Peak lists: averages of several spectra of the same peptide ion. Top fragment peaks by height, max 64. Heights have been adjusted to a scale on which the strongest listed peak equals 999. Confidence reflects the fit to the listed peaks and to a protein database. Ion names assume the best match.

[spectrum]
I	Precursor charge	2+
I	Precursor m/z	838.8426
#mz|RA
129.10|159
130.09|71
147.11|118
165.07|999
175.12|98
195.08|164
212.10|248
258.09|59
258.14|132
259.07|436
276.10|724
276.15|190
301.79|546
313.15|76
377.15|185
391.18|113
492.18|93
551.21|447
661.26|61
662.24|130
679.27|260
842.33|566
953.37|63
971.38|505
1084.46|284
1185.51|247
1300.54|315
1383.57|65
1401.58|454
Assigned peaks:
147.11: y1 +K
276.15: y2 +E
391.18: y3 +D
551.21: y4 +C[+57.0215]
679.27: y5 +Q
842.33: y6 +Y
971.38: y7 +E
1084.46: y8 +L
1185.51: y9 +T
1300.54: y10 +D
276.10: b2 +M[+15.9949]Q
377.15: b3 +T
492.18: b4 +D
129.10: y1-H2O
130.09: y1-NH3
258.14: y2-H2O
661.26: y5-H2O
662.24: y5-NH3
953.37: y7-H2O
212.10: b2-CH4SO
258.09: b2-H2O
259.07: b2-NH3
313.15: b3-CH4SO
Peptide: M[+15.9949]QTDTLEYQC[+57.0215]DEK
Confidence: high
Chemical formula: C67H105N17O29S2
Calculated mass: 1675.6706 Da
Source protein: Membrane-bound lysozyme inhibitor of C-type lysozyme (mliC, P28224)
Taxon: Escherichia coli
Order not fixed by the main ion series: M1-Q2

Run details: Sampled organism(s): Escherichia coli. The data were collected using HCD fragmentation.